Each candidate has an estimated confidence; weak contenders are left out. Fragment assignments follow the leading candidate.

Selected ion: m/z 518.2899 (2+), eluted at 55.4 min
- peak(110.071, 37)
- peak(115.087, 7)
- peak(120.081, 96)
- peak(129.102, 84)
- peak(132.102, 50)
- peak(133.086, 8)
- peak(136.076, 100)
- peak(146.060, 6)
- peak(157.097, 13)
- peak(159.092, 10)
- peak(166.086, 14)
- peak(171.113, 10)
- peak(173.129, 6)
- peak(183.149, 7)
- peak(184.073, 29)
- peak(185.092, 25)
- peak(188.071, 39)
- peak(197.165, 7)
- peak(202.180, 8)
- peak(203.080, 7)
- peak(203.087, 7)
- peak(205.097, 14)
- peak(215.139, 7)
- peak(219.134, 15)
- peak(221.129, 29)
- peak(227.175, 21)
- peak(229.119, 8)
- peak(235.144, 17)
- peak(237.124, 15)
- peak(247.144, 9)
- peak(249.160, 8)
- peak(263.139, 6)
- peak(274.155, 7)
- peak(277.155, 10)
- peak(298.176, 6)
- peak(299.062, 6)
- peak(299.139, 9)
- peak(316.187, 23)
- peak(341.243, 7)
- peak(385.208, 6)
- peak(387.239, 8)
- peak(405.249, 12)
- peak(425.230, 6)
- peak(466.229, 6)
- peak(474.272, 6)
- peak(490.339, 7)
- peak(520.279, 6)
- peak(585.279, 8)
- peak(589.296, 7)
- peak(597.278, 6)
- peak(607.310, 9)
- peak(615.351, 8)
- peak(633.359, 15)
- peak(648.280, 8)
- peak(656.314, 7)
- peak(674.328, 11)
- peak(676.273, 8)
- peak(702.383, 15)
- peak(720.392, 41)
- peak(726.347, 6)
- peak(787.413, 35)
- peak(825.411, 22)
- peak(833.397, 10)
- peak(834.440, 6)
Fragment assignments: y1 = 132.102 | y2 = 219.134 | y3 = 316.187 | b3 = 405.249 | b5 = 633.359 | b6 = 720.392 | y3-H2O = 298.176 | y4-H2O = 385.208 | b2-H2O = 274.155 | b3-H2O = 387.239 | b5-H2O = 615.351 | b6-H2O = 702.383 | imm Y = 136.076
Peptide call: KYLLDSPSL [99%]
Modified residues: none
Elemental formula: C48H78N10O15
Calculated monoisotopic mass: 1034.5648 Da
Precursor error: +0.4 ppm
Explained intensity: 29%
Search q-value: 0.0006
From protein: GDP-fucose transporter 1 (SLC35C1, Q96A29)
Species: Homo sapiens

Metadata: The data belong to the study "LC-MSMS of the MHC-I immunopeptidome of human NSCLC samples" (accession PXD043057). The biological source of the sample is Homo sapiens. Conditions of this sample: material: lung tumor tissue; clinical group: non-small cell lung carcinoma; extract: MHC class I immunoprecipitation (W6/32), eluted peptides. The workflow contained no protease digestion step. Acquisition instrument: orbitrap.